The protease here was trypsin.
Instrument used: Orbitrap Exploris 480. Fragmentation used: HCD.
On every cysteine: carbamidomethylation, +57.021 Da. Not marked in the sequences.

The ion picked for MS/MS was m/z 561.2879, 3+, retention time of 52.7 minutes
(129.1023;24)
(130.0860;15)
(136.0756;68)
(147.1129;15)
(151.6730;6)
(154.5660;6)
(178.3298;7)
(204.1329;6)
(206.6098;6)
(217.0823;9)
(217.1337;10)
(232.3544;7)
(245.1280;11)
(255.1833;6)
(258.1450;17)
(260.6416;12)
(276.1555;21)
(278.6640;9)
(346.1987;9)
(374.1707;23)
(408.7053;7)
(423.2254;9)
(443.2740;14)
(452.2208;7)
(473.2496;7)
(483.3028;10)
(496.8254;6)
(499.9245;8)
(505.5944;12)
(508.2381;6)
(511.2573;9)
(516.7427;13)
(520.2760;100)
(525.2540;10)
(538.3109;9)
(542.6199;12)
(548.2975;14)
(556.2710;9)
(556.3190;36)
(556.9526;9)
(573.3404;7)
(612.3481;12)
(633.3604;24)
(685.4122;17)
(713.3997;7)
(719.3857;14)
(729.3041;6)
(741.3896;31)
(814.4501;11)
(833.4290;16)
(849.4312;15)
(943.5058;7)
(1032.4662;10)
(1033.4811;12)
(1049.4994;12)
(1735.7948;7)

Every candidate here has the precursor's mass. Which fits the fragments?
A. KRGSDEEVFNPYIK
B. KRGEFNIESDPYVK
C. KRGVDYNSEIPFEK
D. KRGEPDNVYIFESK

Answer: C

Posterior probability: 99%
Matched peaks: {"y1": 147.1129, "y2": 276.1555, "y3": 423.2254, "y4": 520.2760, "y4²⁺": 260.6416, "y5": 633.3604, "y7": 849.4312, "b5": 556.3190, "b5²⁺": 278.6640, "b6": 719.3857, "b7": 833.4290, "b9": 1049.4994, "b9²⁺": 525.2540, "y1-H2O": 129.1023, "y1-NH3": 130.0860, "y2-H2O": 258.1450, "b5-H2O": 538.3109, "b7-NH3²⁺": 408.7053, "b8-NH3²⁺": 452.2208, "b9-NH3": 1032.4662, "b9-NH3²⁺": 516.7427, "int. SE": 217.0823, "int. PF-CO": 217.1337, "int. PF": 245.1280, "int. PFE": 374.1707, "immonium Y": 136.0756}